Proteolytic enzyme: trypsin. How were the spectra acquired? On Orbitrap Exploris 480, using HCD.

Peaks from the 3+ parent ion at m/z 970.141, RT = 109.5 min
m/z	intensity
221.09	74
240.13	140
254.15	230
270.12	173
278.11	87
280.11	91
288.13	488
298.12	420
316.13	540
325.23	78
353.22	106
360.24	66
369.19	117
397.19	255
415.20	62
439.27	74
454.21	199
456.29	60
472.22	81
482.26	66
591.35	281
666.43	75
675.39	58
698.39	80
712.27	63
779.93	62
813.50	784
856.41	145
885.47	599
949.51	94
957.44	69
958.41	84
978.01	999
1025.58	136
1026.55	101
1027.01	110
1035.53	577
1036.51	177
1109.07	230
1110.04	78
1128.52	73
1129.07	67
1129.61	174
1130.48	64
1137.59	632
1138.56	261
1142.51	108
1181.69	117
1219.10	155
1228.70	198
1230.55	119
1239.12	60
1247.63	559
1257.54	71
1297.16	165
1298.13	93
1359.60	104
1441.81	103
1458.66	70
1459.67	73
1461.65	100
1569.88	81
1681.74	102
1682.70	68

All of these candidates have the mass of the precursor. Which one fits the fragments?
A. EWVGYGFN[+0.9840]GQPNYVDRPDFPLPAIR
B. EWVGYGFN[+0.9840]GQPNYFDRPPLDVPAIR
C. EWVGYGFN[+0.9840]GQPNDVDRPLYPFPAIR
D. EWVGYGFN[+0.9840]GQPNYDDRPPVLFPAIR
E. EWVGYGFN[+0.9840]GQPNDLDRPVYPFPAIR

EWVGYGFN[+0.9840]GQPNYVDRPDFPLPAIR, option A. Matching the b and y ions to the spectrum gives 20 for A, 15 for B, 14 for C, 15 for D and 14 for E.

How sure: 99%
Peak annotations: 221.09 (GY internal) | 278.11 (NY internal) | 288.13 (a2) | 298.12 (b2-H2O) | 316.13 (b2) | 369.19 (DRP internal) | 397.19 (b3-H2O) | 415.20 (b3) | 439.27 (y4-NH3) | 454.21 (b4-H2O) | 456.29 (y4) | 472.22 (b4) | 591.35 (y10(2+)) | 666.43 (y6) | 698.39 (y12(2+)) | 779.93 (y13(2+)) | 813.50 (y7) | 885.47 (y15(2+)) | 949.51 (y16(2+)) | 978.01 (y17(2+)) | 1025.58 (y9) | 1027.01 (y18-NH3(2+)) | 1035.53 (y18(2+)) | 1109.07 (y19(2+)) | 1129.07 (y20-NH3(2+)) | 1137.59 (y20(2+)) | 1181.69 (y10) | 1219.10 (y21(2+)) | 1239.12 (y22-NH3(2+)) | 1247.63 (y22(2+)) | 1297.16 (y23(2+))